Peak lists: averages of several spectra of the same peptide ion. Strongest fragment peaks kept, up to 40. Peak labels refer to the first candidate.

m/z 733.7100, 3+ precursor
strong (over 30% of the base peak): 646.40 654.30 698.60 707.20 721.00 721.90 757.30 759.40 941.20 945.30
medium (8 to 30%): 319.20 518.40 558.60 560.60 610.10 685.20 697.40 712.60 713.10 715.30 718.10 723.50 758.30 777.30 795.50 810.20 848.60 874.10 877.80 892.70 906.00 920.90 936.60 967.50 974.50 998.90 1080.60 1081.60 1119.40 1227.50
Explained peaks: y3 +DGK 319.20, y5 +QA 518.40, y6 +Q 646.40, y7 +L 759.40, y10++ +FNV 560.60, y13++ +PLL 721.90, y14++ +M[Oxidation] 795.50, y17++ +DAI 945.30, b6 757.30, b8 +PL 967.50, b9 +L 1080.60, b10 +F 1227.50, b12++ +NV 721.00, b13++ +L 777.30, b16++ +QQA 941.20, b17++ +D 998.90, y13-H2O++ 713.10, b6 isotope 758.30, b9 isotope 1081.60
Best match: YFDAIM[Oxidation]PLLFNVLQQADGK
Certainty: 99%
Modifications: oxidation on M6; Calculated mass: 2198.1082 Da; Matched intensity: 59%; Protein: Importin subunit beta-3 (sal3, O74476); Location: 534-552; Protein's organism: Schizosaccharomyces pombe; Order taken from the database: Y1-F2, D3-I5, P7-L8, N11-V12, Q15-A16, G18-K19

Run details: The sample material stems from Schizosaccharomyces pombe. Note that fragmentation was by CID. Expect fragment mass errors of up to 0.5 m/z.